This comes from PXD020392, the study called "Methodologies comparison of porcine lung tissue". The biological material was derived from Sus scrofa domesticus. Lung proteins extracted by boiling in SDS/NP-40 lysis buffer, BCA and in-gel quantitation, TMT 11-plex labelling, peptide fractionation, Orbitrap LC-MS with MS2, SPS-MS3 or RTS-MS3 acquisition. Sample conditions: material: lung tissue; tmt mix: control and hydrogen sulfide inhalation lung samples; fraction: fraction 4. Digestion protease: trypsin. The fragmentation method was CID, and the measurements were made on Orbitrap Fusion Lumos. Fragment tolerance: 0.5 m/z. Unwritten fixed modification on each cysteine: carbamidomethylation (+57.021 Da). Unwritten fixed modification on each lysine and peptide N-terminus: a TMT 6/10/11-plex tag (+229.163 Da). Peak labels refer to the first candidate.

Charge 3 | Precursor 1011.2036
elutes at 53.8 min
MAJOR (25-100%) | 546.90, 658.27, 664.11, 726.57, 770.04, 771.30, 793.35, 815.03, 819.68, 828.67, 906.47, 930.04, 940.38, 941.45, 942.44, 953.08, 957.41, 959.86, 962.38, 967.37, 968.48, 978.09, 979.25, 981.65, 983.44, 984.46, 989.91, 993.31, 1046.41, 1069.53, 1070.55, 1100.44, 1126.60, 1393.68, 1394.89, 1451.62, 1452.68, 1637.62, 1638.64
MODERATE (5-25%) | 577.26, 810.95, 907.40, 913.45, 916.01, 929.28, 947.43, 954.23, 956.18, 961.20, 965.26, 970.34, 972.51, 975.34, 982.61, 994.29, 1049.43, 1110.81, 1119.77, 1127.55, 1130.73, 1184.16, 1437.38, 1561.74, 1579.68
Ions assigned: 577.26: y4 | 793.35: y6 +ES | 906.47: y7 +L | 1100.44: y9 +GH | 1452.68: y13 | 819.68: y15^2 +SV | 546.90: y15^3 | 1046.41: y20^2 | 916.01: y27^3 | 658.27: b5 | 771.30: b6 +I | 941.45: b8 +GL | 1069.53: b9 +Q | 1126.60: b10 +G | 1393.68: b13 +PGL | 1579.68: b15 +SV | 810.95: y15-18^2 | 957.41: b19-18^2 | 913.45: a8 | 907.40: y7 isotope | 942.44: b8 isotope | 1070.55: b9 isotope | 1127.55: b10 isotope
Putative peptide: GEGGQIGLQGPGLSVSGPQ(-nh3)GHLESGSGK
Posterior probability: 0.35
Runners-up: another sequence or form [0.65]
Observed mass: 3030.589 Da